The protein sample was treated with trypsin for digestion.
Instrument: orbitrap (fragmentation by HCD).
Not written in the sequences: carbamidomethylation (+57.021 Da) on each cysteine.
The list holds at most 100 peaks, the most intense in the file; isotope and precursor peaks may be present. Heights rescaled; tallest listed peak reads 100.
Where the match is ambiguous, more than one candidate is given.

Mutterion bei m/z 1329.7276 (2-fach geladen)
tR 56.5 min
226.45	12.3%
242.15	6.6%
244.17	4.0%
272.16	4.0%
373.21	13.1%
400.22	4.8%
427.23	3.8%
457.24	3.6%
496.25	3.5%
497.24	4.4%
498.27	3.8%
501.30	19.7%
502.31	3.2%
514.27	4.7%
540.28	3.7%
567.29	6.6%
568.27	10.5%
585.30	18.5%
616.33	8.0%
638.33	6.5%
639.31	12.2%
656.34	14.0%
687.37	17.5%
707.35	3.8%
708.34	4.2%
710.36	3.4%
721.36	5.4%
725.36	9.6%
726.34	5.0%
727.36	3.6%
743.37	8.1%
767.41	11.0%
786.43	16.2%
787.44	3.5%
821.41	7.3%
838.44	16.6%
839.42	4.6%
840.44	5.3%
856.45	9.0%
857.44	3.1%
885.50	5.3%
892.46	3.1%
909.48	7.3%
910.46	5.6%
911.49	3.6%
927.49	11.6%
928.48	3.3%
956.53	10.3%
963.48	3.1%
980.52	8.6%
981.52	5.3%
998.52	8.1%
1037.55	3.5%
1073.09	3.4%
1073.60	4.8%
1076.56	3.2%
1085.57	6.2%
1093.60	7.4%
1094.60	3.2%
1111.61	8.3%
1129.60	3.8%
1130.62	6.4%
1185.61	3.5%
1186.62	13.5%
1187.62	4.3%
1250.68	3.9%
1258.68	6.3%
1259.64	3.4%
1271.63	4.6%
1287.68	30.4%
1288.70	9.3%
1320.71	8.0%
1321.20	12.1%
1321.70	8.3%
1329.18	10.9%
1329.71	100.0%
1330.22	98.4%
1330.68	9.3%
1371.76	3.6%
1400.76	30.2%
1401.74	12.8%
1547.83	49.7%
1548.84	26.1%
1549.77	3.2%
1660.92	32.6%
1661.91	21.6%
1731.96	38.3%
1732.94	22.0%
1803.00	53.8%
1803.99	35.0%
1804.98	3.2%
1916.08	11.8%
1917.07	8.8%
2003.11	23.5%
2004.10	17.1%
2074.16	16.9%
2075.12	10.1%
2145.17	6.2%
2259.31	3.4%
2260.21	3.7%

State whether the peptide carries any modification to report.
No, none to report.

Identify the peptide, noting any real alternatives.
SALQNAASIAALFLTTEAVVADKPEK (highly likely)

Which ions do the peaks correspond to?
242.15 (int LQ), 244.17 (a(3)), 272.16 (b(3)), 373.21 (y(3)), 400.22 (b(4)), 427.23 (int ALQN), 496.25 (b(5)-H2O), 497.24 (b(5)-NH3), 501.30 (y(4)), 502.31 (y(4) isotope), 514.27 (b(5)), 567.29 (b(6)-H2O), 568.27 (b(6)-NH3), 585.30 (b(6)), 616.33 (y(5)), 638.33 (b(7)-H2O), 639.31 (b(7)-NH3), 656.34 (b(7)), 687.37 (y(6)), 725.36 (b(8)-H2O), 726.34 (b(8)-NH3), 743.37 (b(8)), 786.43 (y(7)), 787.44 (y(7) isotope), 838.44 (b(9)-H2O), 839.42 (b(9)-NH3), 856.45 (b(9)), 885.50 (y(8)), 909.48 (b(10)-H2O), 910.46 (b(10)-NH3), 927.49 (b(10)), 956.53 (y(9)), 980.52 (b(11)-H2O), 981.52 (b(11)-H2O isotope), 998.52 (b(11)), 1073.09 (y(21) 2+), 1073.60 (y(21) 2+ isotope), 1085.57 (y(10)), 1093.60 (b(12)-H2O), 1094.60 (b(12)-H2O isotope), 1111.61 (b(12)), 1185.61 (y(23)-NH3 2+), 1186.62 (y(11)), 1187.62 (y(11) isotope), 1250.68 (y(24) 2+), 1258.68 (b(13)), 1287.68 (y(12)), 1288.70 (y(12) isotope), 1320.71 (precursor-H2O 2+), 1321.20 (precursor-H2O 2+ isotope), 1321.70 (precursor-H2O 2+ 2nd isotope), 1329.71 (precursor 2+), 1330.22 (precursor 2+ isotope), 1371.76 (b(14)), 1400.76 (y(13)), 1547.83 (y(14)), 1548.84 (y(14) isotope), 1660.92 (y(15)), 1661.91 (y(15) isotope), 1731.96 (y(16)), 1803.00 (y(17)), 1803.99 (y(17) isotope), 1804.98 (y(17) 2nd isotope), 1916.08 (y(18)), 1917.07 (y(18) isotope), 2003.11 (y(19)), 2004.10 (y(19) isotope), 2074.16 (y(20)), 2145.17 (y(21))